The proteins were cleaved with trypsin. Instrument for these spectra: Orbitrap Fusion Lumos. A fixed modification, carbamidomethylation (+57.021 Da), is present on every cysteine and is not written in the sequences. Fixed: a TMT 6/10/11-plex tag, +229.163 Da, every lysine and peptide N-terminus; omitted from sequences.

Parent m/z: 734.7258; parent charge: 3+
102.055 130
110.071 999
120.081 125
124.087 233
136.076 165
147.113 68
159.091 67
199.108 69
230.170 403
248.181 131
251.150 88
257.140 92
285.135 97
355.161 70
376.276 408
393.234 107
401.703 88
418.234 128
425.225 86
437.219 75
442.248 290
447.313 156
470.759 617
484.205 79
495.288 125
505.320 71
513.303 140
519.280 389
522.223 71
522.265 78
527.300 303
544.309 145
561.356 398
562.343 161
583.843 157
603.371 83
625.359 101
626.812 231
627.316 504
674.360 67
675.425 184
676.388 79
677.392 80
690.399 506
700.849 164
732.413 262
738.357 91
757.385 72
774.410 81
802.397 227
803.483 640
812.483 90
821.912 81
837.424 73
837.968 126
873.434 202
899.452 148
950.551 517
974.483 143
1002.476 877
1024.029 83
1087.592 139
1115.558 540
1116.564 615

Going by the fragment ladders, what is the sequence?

The precursor is at m/z 734.7258, its charge is 3+, and its neutral mass is 2201.156 Da.

y ladder, starting at 19.018 for water plus a proton, read from the C-terminus:
y1 376.276: +357.258 = K(+229.16)
y2 447.313: +71.037 = A
y3 561.356: +114.043 = N
y4 690.399: +129.043 = E
y5 803.483: +113.084 = L/I
y6 950.551: +147.068 = F
From the end of the y ladder to the whole peptide (MH+): 1251.61 = an unassigned stretch

b ladder as read from the N-terminus, with a proton (1.007) as the base:
b2 418.234: +417.227 = a gap, perhaps G + M, or S + T, after taking off the terminal +229.16
b3 519.280: +101.046 = T
b(n) 802.397: +283.117 = a gap, perhaps P + W
b(n) 873.434: +71.037 = A
b(n) 1002.476: +129.042 = E
b(n) 1115.558: +113.082 = L/I

From b 1115.558, y 950.551 and the neutral mass: 137.06 = H

The steps fix <gap 417.227>T<gap 283.117>AELHFLENAK, where a mass stands for residues that they leave open. Leu and Ile weigh the same, so both are written L.

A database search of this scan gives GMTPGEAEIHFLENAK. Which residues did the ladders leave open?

Gap 417.227 -> [TMT6plex]-GM (417.225)
Gap 283.117 -> PGE (283.117)
Peptide mass: 2201.156 Da (calculated).

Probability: 0.99
Fragment assignments: 376.276 [y1+]; 447.313 [y2+]; 561.356 [y3+]; 690.399 [y4+]; 803.483 [y5+]; 950.551 [y6+]; 544.309 [y7++]; 418.234 [b2+]; 519.280 [b3+]; 802.397 [b6+]; 873.434 [b7+]; 1002.476 [b8+]; 1115.558 [b9+]; 626.812 [b10++]; 974.483 [a8+]; 199.108 [TP internal]; 251.150 [IH internal]; 257.140 [HF-CO internal]; 285.135 [HF internal]; 355.161 [PGEA internal]; 484.205 [PGEAE internal]; 102.055 [imm(E)]; 110.071 [imm(H)]; 120.081 [imm(F)]; 230.170 [tag ion]; 1116.564 [b9+ isotope]